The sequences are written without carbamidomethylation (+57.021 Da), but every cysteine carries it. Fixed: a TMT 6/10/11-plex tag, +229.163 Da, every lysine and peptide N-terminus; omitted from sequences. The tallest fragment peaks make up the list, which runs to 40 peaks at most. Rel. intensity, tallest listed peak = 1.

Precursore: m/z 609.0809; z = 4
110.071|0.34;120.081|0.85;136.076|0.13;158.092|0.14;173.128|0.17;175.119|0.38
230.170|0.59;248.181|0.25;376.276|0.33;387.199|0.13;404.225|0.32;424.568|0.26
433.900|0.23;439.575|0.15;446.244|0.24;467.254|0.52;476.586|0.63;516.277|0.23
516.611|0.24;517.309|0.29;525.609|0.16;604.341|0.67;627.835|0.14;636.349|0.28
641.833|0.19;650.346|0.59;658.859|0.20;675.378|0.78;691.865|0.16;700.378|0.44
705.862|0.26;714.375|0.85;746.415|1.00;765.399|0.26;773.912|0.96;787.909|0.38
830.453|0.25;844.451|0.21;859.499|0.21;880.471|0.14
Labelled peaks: y1 (175.119); y3 (404.225); y4 (517.309); y5 (604.341); y6 (675.378); y7 (746.415); y8 (859.499); b8(2+) (650.346); b8(3+) (433.900); b9(2+) (714.375); b9(3+) (476.586); b10(2+) (787.909); b10(3+) (525.609); b11(2+) (844.451); y1-NH3 (158.092); y3-NH3 (387.199); b8-NH3(2+) (641.833); b9-NH3(2+) (705.862); immonium F (120.081); whole tag (230.170)
Best hit: RELEREQEQFLAASLQTR (prob. 99%)
Calculated monoisotopic mass: 2432.2975 Da
Matched intensity: 61%
Protein: Rabenosyn-5 (Rbsn, Q80Y56)
Measured neutral mass: 2432.294 Da

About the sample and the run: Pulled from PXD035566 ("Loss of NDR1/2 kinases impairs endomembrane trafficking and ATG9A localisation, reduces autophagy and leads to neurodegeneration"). The sample analysed here came from Mus musculus. Recorded for this sample: strain: C57BL/6J background; material: hippocampus; time: postnatal day 20; extract: total proteome (phospho-enrichment flow-through), high-pH reversed-phase fraction; tmt mix: 5 control and 5 Ndr1/2 double knockout hippocampi; fraction: high-pH fraction 4. The protein sample was treated with trypsin for digestion. Instrument and fragmentation method: Orbitrap Eclipse, HCD.